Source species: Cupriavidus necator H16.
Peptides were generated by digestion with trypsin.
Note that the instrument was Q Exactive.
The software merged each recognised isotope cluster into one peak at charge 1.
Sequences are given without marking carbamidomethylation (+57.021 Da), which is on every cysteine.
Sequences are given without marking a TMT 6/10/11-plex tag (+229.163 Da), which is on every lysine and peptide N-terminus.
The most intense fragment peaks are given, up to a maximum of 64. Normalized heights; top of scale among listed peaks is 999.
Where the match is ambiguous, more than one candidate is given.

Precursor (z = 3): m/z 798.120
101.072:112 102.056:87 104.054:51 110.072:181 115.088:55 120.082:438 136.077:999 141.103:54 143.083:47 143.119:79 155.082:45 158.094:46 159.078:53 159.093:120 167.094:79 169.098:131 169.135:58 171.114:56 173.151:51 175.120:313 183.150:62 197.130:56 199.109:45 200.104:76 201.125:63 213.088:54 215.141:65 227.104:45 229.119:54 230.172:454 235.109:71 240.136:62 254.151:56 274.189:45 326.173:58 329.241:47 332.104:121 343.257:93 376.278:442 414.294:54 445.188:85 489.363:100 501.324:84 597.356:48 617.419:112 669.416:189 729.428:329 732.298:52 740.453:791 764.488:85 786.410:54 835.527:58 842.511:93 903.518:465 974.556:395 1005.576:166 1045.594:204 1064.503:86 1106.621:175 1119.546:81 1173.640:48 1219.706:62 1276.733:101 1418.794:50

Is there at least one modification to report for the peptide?
Negative.

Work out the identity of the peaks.
175.120,y1 +R
729.428,y7
842.511,y8 +L
1005.576,y9 +Y
1106.621,y10 +T
1219.706,y11 +L
1276.733,y12 +G
1418.794,y14 +AA
343.257,b1 +L
414.294,b2 +A
501.324,b3 +S
669.416,b5 +PA
740.453,b6 +A
903.518,b7 +Y
974.556,b8 +A
1045.594,b9 +A
1173.640,b11 +AG
158.094,y1-17
115.088,internal AA-28
141.103,internal PA-28
143.083,internal AA
143.119,internal GL-28
159.078,internal AS
169.098,internal PA
171.114,internal GL
197.130,internal LT-18
200.104,internal AAG
201.125,internal SL
215.141,internal LT
235.109,internal AY
240.136,internal PAA
136.077,immonium Y
230.172,whole tag

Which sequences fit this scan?
- LASPAAYAAAGLTYLPAVSSLR 99%

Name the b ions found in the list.
b1, b2, b3, b5, b6, b7, b8, b9 and b11.